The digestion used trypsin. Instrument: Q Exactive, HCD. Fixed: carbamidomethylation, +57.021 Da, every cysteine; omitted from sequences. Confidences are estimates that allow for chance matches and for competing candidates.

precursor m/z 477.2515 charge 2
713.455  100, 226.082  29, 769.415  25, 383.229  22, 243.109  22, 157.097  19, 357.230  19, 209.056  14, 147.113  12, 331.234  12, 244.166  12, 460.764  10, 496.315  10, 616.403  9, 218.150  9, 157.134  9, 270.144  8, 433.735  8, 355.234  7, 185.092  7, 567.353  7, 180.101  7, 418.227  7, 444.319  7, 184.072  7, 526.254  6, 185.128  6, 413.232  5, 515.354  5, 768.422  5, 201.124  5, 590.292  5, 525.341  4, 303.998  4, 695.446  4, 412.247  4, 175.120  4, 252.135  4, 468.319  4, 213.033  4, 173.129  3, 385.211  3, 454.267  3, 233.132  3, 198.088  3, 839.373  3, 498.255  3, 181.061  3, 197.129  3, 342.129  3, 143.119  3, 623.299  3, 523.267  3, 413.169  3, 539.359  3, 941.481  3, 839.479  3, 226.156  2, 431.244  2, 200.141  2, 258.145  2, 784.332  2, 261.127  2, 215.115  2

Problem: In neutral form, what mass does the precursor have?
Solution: Subtract 1.00728 from the m/z and multiply the result by 2: 952.488 Da.

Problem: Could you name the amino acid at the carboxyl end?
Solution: Lysine, symbol K.

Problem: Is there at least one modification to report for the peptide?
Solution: Modifications to report: none.

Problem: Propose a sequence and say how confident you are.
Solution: SPPEDALPK
Confidence: 0.98
Alternatives: -

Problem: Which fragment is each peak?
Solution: y1 (147.11), a2 (157.10), b2 (185.09), y2-H2O (226.16), y2 (244.17), y7++ (385.21), y8++ (433.74), y7 (769.42)

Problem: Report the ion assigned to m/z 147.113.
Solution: Ion: y1. m/z: 147.113. Corresponds to the last residue (K), charge 1+.

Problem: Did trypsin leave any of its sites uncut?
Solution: None were missed.

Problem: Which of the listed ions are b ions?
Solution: b2.